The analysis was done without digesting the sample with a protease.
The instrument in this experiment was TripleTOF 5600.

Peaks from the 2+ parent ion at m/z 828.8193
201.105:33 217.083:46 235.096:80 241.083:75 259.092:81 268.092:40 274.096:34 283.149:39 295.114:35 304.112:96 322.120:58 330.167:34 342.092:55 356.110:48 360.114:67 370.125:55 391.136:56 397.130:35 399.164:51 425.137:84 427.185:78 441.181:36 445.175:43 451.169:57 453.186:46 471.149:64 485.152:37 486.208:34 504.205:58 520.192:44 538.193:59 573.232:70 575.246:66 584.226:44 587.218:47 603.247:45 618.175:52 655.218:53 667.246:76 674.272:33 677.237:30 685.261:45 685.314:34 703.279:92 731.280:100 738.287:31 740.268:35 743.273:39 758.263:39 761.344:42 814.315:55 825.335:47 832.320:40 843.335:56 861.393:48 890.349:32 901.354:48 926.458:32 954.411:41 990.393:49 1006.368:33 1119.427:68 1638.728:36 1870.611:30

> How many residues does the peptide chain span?
It contains 15 residues.

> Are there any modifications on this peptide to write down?
No, there is none to report.

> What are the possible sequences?
EEEDDITSAESESSE
Match confidence: 0.99
Also possible: none in contention

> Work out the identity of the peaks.
731.280 = b6+, 304.112 = y3-H2O+, 703.279 = a6+, 259.092 = b2+, 235.096 = y2+, 667.246 = y6+, 241.083 = b2-H2O+, 1119.427 = b10+, 538.193 = y5+, 322.120 = y3+, 451.169 = y4+, 370.125 = b3-H2O+, 814.315 = b7-H2O+, 618.175 = b5+, 990.393 = b9+, 901.354 = b8-H2O+, 825.335 = y8+, 217.083 = y2-H2O+, 520.192 = y5-H2O+, 832.320 = b7+, 485.152 = b4-H2O+, 330.167 = internal DIT, 738.287 = y7+

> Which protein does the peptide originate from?
Calsyntenin-1 (CLSTN1, O94985), residues 940 to 954.

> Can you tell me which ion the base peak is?
m/z: 731.280 | Ion: b6+ | Description: the first 6 residues (EEEDDI), charge 1+

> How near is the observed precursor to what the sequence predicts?
+4.3 ppm, based on a calculated m/z of 828.8158.

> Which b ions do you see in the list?
b2, b5, b6, b7, b9 and b10.